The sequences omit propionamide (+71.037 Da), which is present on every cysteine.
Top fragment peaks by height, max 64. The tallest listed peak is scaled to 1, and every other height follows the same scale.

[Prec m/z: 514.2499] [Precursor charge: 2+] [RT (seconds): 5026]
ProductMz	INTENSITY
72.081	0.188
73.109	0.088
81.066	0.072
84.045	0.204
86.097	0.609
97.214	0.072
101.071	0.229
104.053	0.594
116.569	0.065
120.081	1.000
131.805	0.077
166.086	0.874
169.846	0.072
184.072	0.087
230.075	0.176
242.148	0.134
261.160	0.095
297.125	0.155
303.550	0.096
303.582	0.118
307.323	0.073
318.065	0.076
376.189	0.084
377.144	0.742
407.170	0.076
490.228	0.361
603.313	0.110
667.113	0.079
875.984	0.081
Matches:
  NDFLIQMF, 99%
PTMs: none; Formula: C48H70N10O13S; Monoisotopic mass: 1026.4845 Da; Error: +0.8 ppm; Matched intensity: 80%; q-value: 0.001; Protein's organism: Bos taurus
Ions assigned: 120.081 [imm(F)]; 166.086 [y1]; 377.144 [b3]; 86.097 [imm(L/I)]; 104.053 [imm(M)]; 490.228 [b4]; 101.071 [imm(Q)]; 84.045 [imm(Q-NH3)]; 230.075 [b2]; 297.125 [y2]; 242.148 [int. IQ]; 603.313 [b5]; 261.160 [int. FL]; 407.170 [y3-H2O]

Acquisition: Source species: Bos taurus. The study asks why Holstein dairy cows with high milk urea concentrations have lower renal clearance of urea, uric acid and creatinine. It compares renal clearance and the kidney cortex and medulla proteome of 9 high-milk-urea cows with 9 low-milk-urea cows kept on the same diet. Proteolysis was carried out with trypsin. MS/MS acquired on Q Exactive HF.